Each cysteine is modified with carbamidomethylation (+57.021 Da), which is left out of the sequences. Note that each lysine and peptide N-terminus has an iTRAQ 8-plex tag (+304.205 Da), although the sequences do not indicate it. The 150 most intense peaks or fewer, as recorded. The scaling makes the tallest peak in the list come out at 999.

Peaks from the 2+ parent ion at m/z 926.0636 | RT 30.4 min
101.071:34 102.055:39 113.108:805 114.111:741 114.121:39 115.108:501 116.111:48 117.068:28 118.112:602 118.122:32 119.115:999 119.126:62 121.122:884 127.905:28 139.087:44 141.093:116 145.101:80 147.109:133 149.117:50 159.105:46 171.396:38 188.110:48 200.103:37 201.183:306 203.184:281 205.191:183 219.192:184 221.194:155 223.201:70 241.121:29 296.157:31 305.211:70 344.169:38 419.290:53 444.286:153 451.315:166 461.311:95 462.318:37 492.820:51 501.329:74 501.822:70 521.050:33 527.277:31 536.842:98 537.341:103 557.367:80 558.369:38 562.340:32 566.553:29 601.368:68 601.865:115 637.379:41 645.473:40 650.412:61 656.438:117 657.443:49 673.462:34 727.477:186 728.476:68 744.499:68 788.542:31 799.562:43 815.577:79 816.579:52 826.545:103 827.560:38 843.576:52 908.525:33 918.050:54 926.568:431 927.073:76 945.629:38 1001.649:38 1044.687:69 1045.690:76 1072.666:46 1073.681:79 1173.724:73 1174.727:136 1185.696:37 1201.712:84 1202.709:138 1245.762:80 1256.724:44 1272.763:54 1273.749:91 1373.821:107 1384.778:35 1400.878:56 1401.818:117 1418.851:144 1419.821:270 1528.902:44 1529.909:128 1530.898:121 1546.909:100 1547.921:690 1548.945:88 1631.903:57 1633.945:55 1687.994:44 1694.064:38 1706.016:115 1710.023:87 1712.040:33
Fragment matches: 119.115 tag reporter, 121.122 tag reporter, 113.108 tag reporter, 114.111 tag reporter, 118.112 tag reporter, 115.108 tag reporter, 727.477 b4-NH3+, 451.315 y1+, 656.438 b3-NH3+, 1373.821 y11-NH3+, 537.341 b8++ 13C, 826.545 b5-NH3+, 536.842 b8++, 461.311 b1+, 1201.712 b9+, 557.367 b2-NH3+, 815.577 a5+, 1045.690 a8+ 13C, 501.329 b7++, 1173.724 a9+, 305.211 cleaved tag, 1044.687 a8+, 728.476 b4-NH3+ 13C, 744.499 b4+, 601.368 b9++, 650.412 y3+, 1272.763 b10+, 816.579 a5+ 13C, 843.576 b5+, 492.820 b7-NH3++, 657.443 b3-NH3+ 13C, 116.111 tag reporter, 1072.666 b8+, 645.473 a3+, 102.055 immonium E, 114.121 tag reporter, 1001.649 b7+, 558.369 b2-NH3+ 13C, 462.318 b1+ 13C, 673.462 b3+, 101.071 immonium Q, 562.340 y2-NH3+, 118.122 tag reporter
Match: RIVAVTGAEAQK
Reliability: 0.99
Alternative assignments: none close
Modifications: only the fixed ones
Calculated mass: 1850.1199 Da
Explained intensity: 54%
Backbone bonds with an ion: 9 of 11
Observed mass: 1850.113 Da

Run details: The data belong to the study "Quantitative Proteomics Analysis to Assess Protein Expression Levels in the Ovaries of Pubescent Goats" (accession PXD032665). The analysed material came from Capra hircus. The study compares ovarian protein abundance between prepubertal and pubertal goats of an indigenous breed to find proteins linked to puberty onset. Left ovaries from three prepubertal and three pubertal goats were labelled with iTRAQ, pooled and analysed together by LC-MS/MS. The sample: strain: Anhui white goat; material: ovary; itraq mix: prepubertal and pubertal ovaries. The peptides come from proteins digested with trypsin. Analysis was carried out on Q Exactive HF.